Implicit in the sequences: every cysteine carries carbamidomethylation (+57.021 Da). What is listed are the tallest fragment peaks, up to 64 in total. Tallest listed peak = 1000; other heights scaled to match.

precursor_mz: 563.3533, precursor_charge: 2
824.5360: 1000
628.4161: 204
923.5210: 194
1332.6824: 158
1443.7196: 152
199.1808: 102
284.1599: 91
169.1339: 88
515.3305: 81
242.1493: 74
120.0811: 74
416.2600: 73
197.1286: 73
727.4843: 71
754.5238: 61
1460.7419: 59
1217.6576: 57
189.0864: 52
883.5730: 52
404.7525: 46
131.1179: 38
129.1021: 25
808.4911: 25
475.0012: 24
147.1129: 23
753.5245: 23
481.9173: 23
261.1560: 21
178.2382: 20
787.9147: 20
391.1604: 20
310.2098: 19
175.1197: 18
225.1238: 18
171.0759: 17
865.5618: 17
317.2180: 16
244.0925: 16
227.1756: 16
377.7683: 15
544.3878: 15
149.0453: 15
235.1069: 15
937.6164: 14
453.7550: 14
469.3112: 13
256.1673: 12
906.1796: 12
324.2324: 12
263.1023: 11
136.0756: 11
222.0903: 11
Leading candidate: STIPVLVGLAR
Assignment confidence: confident
Lower-ranked matches: none in contention
PTMs: none | Molecular formula: C51H92N14O14 | Calculated mass: 1124.6917 Da | Precursor mass error: +0.3 ppm | Matched intensity: 56% | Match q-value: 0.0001 | Residues whose order the peaks leave open: S1-T2, G8-A10
Fragment ions:
175.12  y_1
416.26  y_4
515.33  y_5
628.42  y_6
727.48  y_7
824.54  y_8
937.62  y_9
469.31  y_9(2+)
189.09  b_2
171.08  b_2-H2O
284.16  b_3-H2O
169.13  internal PV-CO
197.13  internal PV
242.15  internal GLA

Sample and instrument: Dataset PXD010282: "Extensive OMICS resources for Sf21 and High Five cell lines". The study covers Spodoptera frugiperda and Trichoplusia ni. Sample conditions: strain: High Five; material: cells; extract: tryptic peptides, high pH reversed-phase prefractionated; method: MaxQuant Andromeda peak list, HCD FTMS. Digestion enzyme: trypsin. Fragment peaks have been charge-reduced to 1+ wherever their charge could be determined.